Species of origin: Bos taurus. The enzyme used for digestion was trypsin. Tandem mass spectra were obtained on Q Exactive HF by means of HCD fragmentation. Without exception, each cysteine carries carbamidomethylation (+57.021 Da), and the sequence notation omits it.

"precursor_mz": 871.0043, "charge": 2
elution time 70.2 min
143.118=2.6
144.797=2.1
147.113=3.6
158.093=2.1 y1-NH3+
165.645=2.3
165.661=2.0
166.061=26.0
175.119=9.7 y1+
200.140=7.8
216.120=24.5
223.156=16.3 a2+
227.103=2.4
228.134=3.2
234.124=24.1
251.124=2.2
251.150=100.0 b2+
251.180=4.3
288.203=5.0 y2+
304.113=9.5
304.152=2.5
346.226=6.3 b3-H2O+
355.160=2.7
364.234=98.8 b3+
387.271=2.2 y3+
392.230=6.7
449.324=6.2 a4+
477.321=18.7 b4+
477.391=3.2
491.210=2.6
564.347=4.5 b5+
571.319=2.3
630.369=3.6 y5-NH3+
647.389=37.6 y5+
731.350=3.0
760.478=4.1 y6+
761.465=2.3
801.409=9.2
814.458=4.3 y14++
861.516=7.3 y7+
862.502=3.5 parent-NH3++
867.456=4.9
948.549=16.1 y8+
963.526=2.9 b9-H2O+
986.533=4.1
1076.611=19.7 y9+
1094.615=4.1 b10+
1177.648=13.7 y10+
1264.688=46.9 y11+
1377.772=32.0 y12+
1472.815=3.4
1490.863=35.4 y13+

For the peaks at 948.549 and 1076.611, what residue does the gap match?
The separation is 128.062, consistent with glutamine (Q) at residue mass 128.059.

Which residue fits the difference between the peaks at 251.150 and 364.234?
The gap comes to 113.084. The residue that fits is leucine or isoleucine (L/I), residue mass 113.084.

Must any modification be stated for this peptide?
The answer is no.

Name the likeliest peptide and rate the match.
1) IHLISTQSTIPYVLR - very strong

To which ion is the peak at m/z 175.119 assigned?
The ion y1+ accounts for m/z 175.119: the last residue (R), charge 1+.

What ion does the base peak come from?
Peak m/z 251.150 -> b2+: the first 2 residues (IH), charge 1+.

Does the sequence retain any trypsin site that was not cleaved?
Missed sites: 0.